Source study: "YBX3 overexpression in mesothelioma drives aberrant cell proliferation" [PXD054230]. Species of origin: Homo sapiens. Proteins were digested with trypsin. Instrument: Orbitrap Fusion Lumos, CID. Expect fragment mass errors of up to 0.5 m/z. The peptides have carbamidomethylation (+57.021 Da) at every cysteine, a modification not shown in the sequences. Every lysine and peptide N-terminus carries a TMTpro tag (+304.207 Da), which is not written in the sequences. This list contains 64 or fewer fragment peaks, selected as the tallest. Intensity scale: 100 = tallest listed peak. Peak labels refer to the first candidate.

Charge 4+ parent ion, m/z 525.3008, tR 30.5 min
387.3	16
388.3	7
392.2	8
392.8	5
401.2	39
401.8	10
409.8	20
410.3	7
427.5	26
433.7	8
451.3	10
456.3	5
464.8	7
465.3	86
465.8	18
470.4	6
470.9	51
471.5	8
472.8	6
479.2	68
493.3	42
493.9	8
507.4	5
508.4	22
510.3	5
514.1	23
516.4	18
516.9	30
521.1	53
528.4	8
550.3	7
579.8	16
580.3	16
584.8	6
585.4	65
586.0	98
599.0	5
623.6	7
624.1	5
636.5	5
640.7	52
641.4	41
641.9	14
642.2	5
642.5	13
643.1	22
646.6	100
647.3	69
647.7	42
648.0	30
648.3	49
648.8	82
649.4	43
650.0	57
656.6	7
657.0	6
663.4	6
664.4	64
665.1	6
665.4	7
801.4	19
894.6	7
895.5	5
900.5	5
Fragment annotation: y2 +GK = 508.4 | y4^2+ +DK = 528.4 | y5^2+ +N = 585.4 | b2 +SS = 479.2 | b4 +GQ = 664.4 | b5 +H = 801.4 | b5^2+ = 401.2 | b6^2+ +Q = 465.3 | b8^2+ +ND = 580.3 | y1 or a2 = 451.3 | p-18^4+ = 521.1
Possible identities:
* SSGQHQNDKGK | high, 99%
Calculated mass: 2097.1749 Da | Error: -0.4 ppm | Share of listed intensity explained: 28% | Bond coverage: 7 of 10 | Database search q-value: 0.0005 | Source protein: Basigin (BSG, P35613)